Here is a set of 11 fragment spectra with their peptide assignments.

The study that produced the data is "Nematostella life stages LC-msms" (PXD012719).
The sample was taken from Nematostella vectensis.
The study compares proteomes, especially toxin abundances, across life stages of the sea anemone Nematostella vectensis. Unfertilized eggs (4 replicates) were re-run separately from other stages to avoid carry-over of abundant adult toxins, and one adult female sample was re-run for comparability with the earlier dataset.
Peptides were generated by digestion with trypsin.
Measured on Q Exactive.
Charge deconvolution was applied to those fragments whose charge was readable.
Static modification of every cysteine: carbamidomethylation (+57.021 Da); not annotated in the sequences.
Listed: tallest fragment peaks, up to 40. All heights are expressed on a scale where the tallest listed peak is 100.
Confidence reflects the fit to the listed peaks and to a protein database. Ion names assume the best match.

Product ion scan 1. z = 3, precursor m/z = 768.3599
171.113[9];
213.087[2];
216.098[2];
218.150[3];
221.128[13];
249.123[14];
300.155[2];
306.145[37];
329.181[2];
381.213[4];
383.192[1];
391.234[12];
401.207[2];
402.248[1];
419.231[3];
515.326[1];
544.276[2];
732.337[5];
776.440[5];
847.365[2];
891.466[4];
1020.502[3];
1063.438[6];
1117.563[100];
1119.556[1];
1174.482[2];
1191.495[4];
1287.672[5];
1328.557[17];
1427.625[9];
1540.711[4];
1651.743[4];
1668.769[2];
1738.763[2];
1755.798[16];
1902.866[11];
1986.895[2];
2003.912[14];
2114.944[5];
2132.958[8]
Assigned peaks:
ion	m/z
b2	171.113
y2	218.150
b3	300.155
internal SQI	329.181
y3	381.213
b4-H2O	383.192
b4	401.207
y4	544.276
y6	732.337
y7	847.365
y9	1063.438
y10-NH3	1174.482
y10	1191.495
y11	1328.557
y12	1427.625
y13	1540.711
y14-NH3	1651.743
y14	1668.769
y15-NH3	1738.763
y15	1755.798
y16	1902.866
y17-NH3	1986.895
y17	2003.912
y18-H2O	2114.944
y18	2132.958
First choice: GLETFSQIVHQSEDGMYYAK, firm, 99%
Share of listed intensity explained: 40%
Observed mass: 2302.058 Da

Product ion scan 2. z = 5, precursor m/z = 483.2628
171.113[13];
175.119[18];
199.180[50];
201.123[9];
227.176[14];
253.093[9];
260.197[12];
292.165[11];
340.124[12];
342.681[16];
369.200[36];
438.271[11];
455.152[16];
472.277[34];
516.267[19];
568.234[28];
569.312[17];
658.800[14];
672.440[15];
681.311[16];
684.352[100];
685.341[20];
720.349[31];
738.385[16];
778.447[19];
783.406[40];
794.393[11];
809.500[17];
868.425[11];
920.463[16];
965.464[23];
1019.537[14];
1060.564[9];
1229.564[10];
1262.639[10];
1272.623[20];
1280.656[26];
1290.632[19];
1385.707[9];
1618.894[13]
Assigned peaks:
ion	m/z
a2	199.180
b2	227.176
internal DSH	340.124
y3	438.271
internal DSHD	455.152
y4	569.312
y6	783.406
b7	794.393
y11-H2O	1262.639
y11	1280.656
y14	1618.894
First choice: IIIDSHDPKLPEGTIVDMYKK, good, 90%
Share of listed intensity explained: 27%
Observed mass: 2411.278 Da

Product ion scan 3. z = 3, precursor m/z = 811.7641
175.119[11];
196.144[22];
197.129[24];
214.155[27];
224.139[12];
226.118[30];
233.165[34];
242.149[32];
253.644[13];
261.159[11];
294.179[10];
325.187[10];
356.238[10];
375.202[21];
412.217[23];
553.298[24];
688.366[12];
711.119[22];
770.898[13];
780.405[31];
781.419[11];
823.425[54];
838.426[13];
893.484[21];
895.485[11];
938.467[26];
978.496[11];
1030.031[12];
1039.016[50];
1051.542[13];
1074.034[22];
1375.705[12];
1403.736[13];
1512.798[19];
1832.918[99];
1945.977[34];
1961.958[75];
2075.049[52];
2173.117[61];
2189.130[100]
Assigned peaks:
ion	m/z
a2	233.165
b2	261.159
b3	375.202
b14^2	770.898
y7	780.405
y8	893.484
y19^2	1030.031
b19^2	1051.542
b13	1403.736
y17	1832.918
y18	1945.977
y20	2173.117
First choice: FLNLIGRDGVNFGHLGLMFNAK, good, 90%
Share of listed intensity explained: 33%
Observed mass: 2432.270 Da

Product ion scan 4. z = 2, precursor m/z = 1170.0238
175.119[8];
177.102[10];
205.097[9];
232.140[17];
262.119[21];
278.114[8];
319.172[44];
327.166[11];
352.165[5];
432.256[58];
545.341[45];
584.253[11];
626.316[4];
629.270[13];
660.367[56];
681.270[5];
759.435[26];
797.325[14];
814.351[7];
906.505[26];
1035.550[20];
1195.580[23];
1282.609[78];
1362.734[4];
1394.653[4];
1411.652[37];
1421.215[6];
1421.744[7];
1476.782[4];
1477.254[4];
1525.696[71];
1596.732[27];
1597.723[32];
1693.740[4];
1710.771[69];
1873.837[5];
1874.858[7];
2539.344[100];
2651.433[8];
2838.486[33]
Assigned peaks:
ion	m/z
y1	175.119
a2	177.102
b2	205.097
y2	232.140
internal FN	262.119
internal NY	278.114
y3	319.172
b3	352.165
y4	432.256
y5	545.341
b5	629.270
y6	660.367
y7	759.435
b7-NH3	797.325
b7	814.351
y8	906.505
y9	1035.550
y10	1195.580
y11	1282.609
y12	1411.652
y13	1525.696
y14	1596.732
y14 M+1	1597.723
y15-NH3	1693.740
y15	1710.771
y16	1873.837
First choice: GFFNYNANESCEFVDILSGR, firm, 99%
Share of listed intensity explained: 78%
Observed mass: 2338.033 Da

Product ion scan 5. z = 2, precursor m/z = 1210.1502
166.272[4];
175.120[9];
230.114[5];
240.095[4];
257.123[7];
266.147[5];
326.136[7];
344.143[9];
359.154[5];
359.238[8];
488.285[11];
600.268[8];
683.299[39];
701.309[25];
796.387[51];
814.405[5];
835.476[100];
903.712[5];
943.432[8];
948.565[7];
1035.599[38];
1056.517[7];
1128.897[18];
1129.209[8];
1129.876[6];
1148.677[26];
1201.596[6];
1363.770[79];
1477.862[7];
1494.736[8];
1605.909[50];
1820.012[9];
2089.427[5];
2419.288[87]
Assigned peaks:
ion	m/z
y1	175.120
internal QT	230.114
internal QQ	257.123
b3-H2O	326.136
b3	344.143
internal TEQ	359.154
y3	359.238
y4	488.285
b5	600.268
b6-H2O	683.299
b6	701.309
b7-H2O	796.387
b7	814.405
y7	835.476
b8	943.432
y8	948.565
y9	1035.599
b9	1056.517
y10	1148.677
y12	1363.770
y14	1605.909
y16	1820.012
prec	2419.288
First choice: [Acetyl]-ATEQQTIEISQLSLPHLEALR, firm, 99%
Share of listed intensity explained: 89%
Observed mass: 2418.286 Da

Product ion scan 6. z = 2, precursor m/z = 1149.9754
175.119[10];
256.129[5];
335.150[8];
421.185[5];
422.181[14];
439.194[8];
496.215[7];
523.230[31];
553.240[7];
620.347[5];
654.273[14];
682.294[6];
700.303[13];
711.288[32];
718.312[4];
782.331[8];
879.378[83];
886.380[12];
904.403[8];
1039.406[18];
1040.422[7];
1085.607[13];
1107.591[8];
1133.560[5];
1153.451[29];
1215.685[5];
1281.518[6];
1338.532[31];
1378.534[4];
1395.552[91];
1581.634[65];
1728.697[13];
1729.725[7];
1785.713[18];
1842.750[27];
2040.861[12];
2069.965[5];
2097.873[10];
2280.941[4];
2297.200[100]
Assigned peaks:
ion	m/z
y1	175.119
internal GPT	256.129
y2	335.150
y3	422.181
b6-H2O	439.194
b7-H2O	496.215
y4	523.230
b8-H2O	553.240
y5	654.273
b9-H2O	700.303
y6	711.288
b9	718.312
y7	782.331
y8	879.378
b10-H2O	886.380
b10	904.403
y9	1039.406
y20-H2O^2	1040.422
y10	1153.451
y11	1281.518
y12	1338.532
y13-NH3	1378.534
y13	1395.552
y14	1581.634
y15	1728.697
y16	1785.713
y17	1842.750
y19	2040.861
y20	2097.873
First choice: GGSGPTGGFWGGQNCPAGMTSCR, firm, 99%
Share of listed intensity explained: 79%
Observed mass: 2297.936 Da

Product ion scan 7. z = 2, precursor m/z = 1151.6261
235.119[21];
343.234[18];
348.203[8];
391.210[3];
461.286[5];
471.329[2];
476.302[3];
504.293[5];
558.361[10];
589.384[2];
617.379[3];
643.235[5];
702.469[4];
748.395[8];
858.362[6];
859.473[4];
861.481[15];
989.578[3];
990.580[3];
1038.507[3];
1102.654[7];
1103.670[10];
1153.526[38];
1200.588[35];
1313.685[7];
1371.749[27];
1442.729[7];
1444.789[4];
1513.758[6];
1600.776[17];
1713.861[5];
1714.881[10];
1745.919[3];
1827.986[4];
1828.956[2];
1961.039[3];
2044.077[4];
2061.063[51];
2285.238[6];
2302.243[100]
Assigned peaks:
ion	m/z
y3	343.234
internal PHL	348.203
internal PHLL	461.286
y4	471.329
b4	476.302
y5	558.361
b5	589.384
internal PEDWD	643.235
b6	702.469
y7	859.473
b9	989.578
b9 M+1	990.580
b10	1102.654
y10	1200.588
y11	1313.685
y12	1442.729
y13	1513.758
y14	1600.776
y15	1713.861
y18-NH3	2044.077
y18	2061.063
prec	2302.243
First choice: LKPHLLSAEIPEDWDSKPVK, firm, 99%
Share of listed intensity explained: 64%
Observed mass: 2301.238 Da

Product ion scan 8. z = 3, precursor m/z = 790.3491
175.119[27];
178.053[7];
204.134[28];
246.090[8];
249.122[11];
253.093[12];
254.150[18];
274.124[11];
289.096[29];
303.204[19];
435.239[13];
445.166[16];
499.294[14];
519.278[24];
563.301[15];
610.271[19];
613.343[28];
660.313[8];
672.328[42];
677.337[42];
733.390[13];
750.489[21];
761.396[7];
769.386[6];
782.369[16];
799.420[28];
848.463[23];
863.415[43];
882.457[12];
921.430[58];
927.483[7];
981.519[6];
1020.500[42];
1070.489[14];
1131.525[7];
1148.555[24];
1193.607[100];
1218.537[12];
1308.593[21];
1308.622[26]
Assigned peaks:
ion	m/z
y1	175.119
y3	435.239
internal CFH	445.166
y4	563.301
y5-CH4SO	613.343
y5-NH3	660.313
b5	672.328
y5	677.337
y6-CH4SO	799.420
y6	863.415
y7-CH4SO	927.483
b10	1218.537
First choice: KVCFHWTSGDCQWNQM[Oxidation]IR, good, 90%
Share of listed intensity explained: 32%
Observed mass: 2368.025 Da

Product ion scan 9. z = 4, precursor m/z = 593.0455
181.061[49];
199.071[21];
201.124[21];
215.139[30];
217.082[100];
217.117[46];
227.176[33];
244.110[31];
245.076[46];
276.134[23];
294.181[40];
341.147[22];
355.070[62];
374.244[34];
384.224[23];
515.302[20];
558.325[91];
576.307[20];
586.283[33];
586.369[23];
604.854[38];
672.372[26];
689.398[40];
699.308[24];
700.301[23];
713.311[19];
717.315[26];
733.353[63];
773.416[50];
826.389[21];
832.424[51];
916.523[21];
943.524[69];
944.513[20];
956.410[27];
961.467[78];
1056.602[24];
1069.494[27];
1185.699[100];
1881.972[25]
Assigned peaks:
ion	m/z
a2	217.082
b2	245.076
internal NPE	341.147
y5	558.325
y6	672.372
y7	773.416
y9	943.524
y10	1056.602
y17	1881.972
First choice: DEGWLAEHMMILGLTNPEGKK, good, 90%
Share of listed intensity explained: 29%
Observed mass: 2368.153 Da

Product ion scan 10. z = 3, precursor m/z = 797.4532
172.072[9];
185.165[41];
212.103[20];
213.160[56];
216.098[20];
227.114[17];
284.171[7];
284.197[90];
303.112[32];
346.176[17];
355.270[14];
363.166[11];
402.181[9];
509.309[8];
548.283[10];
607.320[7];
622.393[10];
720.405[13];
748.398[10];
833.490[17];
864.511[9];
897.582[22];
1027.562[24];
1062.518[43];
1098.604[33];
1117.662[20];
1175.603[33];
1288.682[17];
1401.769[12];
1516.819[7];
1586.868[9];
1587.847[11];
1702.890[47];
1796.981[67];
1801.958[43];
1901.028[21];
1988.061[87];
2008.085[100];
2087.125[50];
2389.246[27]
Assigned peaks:
ion	m/z
a2	185.165
internal PN	212.103
b2	213.160
y2	284.171
b3	284.197
internal PLGGAL	509.309
y4	548.283
y6	748.398
y9	1062.518
y10	1175.603
y11	1288.682
y12	1401.769
y15	1586.868
y17	1796.981
y19	2008.085
First choice: VIAVPNPLGGALIIGQESITYHK, firm, 99%
Share of listed intensity explained: 48%
Observed mass: 2389.338 Da

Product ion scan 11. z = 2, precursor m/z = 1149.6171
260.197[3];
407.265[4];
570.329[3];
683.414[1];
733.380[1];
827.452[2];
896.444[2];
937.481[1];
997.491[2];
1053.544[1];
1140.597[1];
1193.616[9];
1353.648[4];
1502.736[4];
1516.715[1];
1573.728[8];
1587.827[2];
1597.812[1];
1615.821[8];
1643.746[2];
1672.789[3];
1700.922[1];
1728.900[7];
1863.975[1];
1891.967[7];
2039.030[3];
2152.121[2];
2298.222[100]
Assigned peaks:
ion	m/z
y2	260.197
y3	407.265
y4	570.329
y5	683.414
b8	827.452
b18-H2O^2	937.481
b10	1053.544
b15	1502.736
a16	1587.827
b16-H2O	1597.812
b16	1615.821
b17	1728.900
a18	1863.975
b18	1891.967
b19	2039.030
b20	2152.121
prec	2298.222
First choice: GWGGSLLRPEATGYGLLYFIK, good, 90%
Share of listed intensity explained: 81%
Observed mass: 2297.220 Da